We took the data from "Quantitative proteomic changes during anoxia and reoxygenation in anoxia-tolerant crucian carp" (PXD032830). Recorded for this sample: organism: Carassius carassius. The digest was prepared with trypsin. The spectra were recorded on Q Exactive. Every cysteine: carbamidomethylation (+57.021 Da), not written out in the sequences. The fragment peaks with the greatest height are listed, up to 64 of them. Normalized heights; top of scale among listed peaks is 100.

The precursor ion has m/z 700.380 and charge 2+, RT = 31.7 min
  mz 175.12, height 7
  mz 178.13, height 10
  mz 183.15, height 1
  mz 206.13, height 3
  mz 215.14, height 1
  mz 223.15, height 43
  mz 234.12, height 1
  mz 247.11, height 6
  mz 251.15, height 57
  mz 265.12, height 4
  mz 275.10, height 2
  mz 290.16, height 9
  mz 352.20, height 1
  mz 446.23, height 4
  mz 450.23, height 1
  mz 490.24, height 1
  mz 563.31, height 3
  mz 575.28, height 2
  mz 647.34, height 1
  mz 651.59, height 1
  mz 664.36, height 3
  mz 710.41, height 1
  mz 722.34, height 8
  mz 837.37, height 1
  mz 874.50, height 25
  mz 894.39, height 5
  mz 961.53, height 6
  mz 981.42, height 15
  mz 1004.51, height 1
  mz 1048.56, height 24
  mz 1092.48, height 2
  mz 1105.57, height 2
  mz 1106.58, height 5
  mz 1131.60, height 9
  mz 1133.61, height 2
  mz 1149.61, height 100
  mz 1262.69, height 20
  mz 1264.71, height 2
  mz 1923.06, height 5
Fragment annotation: y1+ (175.12) | y4+ (450.23) | y5+ (563.31) | y6+ (664.36) | y8+ (874.50) | y9+ (961.53) | y10+ (1048.56) | y11+ (1149.61) | y12+ (1262.69) | b2+ (251.15) | b3+ (352.20) | y6-NH3+ (647.34) | y11-H2O+ (1131.60) | a2+ (223.15) | internal-LT (215.14)
Ranking: {"HLTSSPLTLSTSR": "low, 50%", "HLTSSPITLSTSR": "low, 50%"}
Mass alone cannot separate the I and L versions.
Measured neutral mass: 1398.745 Da